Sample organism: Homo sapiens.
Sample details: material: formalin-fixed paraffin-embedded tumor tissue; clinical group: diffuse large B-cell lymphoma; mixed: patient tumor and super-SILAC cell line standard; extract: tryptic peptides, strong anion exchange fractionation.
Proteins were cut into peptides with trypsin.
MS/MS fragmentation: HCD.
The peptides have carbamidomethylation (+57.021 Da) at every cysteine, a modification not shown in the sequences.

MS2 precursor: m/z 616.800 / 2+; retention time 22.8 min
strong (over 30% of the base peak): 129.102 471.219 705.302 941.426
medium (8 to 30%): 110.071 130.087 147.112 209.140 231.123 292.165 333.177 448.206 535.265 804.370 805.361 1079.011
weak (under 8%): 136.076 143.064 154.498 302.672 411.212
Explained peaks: 147.112 -> y1 +K, 333.177 -> y3 +GE, 448.206 -> y4 +N[Deamidated], 705.302 -> y6 +EQ, 804.370 -> y7 +V, 941.426 -> y8 +H, 471.219 -> y8(2+), 535.265 -> y9(2+) +K, 292.165 -> b2 +YK, 129.102 -> y1-H2O, 130.087 -> y1-NH3, 411.212 -> b3-H2O, 110.071 -> imm H, 136.076 -> imm Y
Peptide: YKHVEQN[Deamidated]GEK
Assignment confidence: probable
Molecular formula: C53H81N15O19 | Calculated mass: 1231.5833 Da | Explained intensity: 87% | Bond coverage: 7 of 9 | Protein match: Sorting nexin-27 (SNX27, Q96L92) | Stretches of unproven order: E5-Q6, G8-E9